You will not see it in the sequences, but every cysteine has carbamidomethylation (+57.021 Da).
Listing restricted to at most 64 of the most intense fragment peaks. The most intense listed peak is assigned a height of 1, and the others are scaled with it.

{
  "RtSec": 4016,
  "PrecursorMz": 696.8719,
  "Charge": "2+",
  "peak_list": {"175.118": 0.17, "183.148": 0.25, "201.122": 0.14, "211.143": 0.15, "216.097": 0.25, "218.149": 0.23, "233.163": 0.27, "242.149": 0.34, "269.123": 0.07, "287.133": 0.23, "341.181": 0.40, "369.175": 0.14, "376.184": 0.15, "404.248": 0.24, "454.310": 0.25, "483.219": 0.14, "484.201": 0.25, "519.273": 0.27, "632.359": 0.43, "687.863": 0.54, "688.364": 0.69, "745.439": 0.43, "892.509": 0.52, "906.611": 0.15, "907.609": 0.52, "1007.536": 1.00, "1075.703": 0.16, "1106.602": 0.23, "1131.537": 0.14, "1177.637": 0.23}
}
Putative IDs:
* QSAVDFLIDSVAK	99%
Calculated mass: 1391.7296 Da
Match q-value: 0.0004
Precursor neutral mass: 1391.729 Da
Residues whose order the peaks leave open: Q1-S2, S10-V11, A12-K13
Ion assignments: y9 at 1007.536, precursor-H2O²⁺+i at 688.364, precursor-H2O²⁺ at 687.863, y8 at 892.509, y6 at 632.359, y7 at 745.439, y5 at 519.273, b5-NH3 at 484.201, b2 at 216.097, y4 at 404.248, y10 at 1106.602, b3 at 287.133, y11 at 1177.637, y2 at 218.149, internal DFL at 376.184, y2-NH3 at 201.122, b5-H2O at 483.219, b4-NH3 at 369.175, b3-H2O at 269.123

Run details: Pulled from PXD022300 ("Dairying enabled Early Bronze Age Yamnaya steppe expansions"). Calculus decalcified in EDTA; proteins digested with trypsin by filter-aided sample preparation or SP3; C18 StageTip cleanup; nanoLC-MS/MS on a C18 HSS T3 column, data-dependent HCD on a Q Exactive HF or a Q Exactive. The sample: organism: Homo sapiens; material: dental calculus (ancient). Proteolysis was carried out with trypsin. Recorded on Q Exactive HF.